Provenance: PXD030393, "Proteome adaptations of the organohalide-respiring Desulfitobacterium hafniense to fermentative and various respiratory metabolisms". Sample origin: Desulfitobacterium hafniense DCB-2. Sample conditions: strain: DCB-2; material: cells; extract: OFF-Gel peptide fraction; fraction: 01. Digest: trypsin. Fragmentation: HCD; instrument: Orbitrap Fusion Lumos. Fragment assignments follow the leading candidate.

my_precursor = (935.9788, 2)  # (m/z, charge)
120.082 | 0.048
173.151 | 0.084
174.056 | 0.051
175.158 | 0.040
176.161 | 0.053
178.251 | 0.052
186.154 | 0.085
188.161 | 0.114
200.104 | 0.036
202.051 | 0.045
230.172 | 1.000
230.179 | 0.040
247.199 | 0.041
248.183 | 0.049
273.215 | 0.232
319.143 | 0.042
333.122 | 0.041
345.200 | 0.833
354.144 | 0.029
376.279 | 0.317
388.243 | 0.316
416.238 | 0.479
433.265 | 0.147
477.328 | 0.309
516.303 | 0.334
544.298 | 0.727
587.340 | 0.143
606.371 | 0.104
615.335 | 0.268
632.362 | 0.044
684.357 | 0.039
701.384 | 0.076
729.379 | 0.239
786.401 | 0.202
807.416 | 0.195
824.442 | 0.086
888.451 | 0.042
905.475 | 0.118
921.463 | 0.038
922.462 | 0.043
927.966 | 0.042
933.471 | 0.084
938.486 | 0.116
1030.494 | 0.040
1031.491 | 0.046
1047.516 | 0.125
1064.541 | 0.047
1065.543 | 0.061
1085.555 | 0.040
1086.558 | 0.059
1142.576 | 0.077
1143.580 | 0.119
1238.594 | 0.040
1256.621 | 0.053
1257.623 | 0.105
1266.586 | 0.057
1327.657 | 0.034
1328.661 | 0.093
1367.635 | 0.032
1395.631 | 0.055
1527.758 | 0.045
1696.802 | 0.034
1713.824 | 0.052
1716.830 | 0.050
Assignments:
376.279,y1
477.328,y2
606.371,y3
824.442,y4
938.486,y5
1085.555,y6
1142.576,y7
1256.621,y8
1327.657,y9
345.200,b1
416.238,b2
544.298,b3
615.335,b4
729.379,b5
786.401,b6
933.471,b7
1047.516,b8
807.416,y4-NH3
921.463,y5-NH3
1030.494,b8-NH3
388.243,a2
516.303,a3
587.340,a4
701.384,a5
905.475,a7
200.104,internal AQ
319.143,internal NGF
333.122,internal NW[+31.9898]
120.082,imm(F)
230.172,tag ion
922.462,y5-NH3 iso1
1031.491,b8-NH3 iso1
What it could be:
1. [+229.1629]-DAQANGFNW[+31.9898]ETK[+229.1629]	0.90
PTMs: a TMT 6/10/11-plex tag on the N-terminus, dioxidation on W9 and a TMT 6/10/11-plex tag on K12 | Molecular formula: C76[13C]8H125N19[15N]2O27 | Theoretical neutral mass: 1869.9263 Da | Precursor error: +9.0 ppm | Backbone bonds with an ion: 11 of 11 | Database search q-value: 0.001 | Protein: Peptidoglycan-binding LysM (Dhaf_2242, B8FSR2)